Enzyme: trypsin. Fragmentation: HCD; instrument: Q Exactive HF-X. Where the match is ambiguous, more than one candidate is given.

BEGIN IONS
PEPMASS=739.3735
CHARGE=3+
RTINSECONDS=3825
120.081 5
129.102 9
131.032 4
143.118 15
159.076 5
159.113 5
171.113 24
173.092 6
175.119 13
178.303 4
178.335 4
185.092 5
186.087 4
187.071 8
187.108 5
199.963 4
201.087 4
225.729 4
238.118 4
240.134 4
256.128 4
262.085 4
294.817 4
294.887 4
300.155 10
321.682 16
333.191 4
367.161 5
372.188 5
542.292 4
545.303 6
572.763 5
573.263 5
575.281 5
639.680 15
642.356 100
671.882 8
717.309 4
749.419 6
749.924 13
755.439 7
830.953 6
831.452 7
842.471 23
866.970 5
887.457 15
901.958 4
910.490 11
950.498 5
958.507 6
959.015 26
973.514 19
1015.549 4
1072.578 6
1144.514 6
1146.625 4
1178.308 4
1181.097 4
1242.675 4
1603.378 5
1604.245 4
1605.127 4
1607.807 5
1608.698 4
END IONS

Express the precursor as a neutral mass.
2215.099 Da, the result of (m/z minus 1.00728) times 3.

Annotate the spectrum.
a2 (159.076), y1 (175.119), internal PS (185.092), internal GQ (186.087), b2 (187.071), b3 (300.155), y6^2 (321.682), internal K[+114.0429]E (372.188), b4 (542.292), y5 (545.303), b10^2 (572.763), internal K[+114.0429]ESN (573.263), y6 (642.356), y7 (755.439), y8 (842.471), y9 (973.514), y10 (1072.578), b10 (1144.514)

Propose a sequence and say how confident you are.
DALK[+114.0429]ESNSGQVMSIPSSPVR, probability 0.99

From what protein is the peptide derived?
Predicted transporter (Major facilitator superfamily) (A0A0F7SP39), residues 145 to 164.

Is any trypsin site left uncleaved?
No site was missed.

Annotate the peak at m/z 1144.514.
m/z 1144.514 = b10; the first 10 residues (DALKESNSGQ), charge 1+.

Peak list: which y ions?
y1, y5, y6, y7, y8, y9 and y10.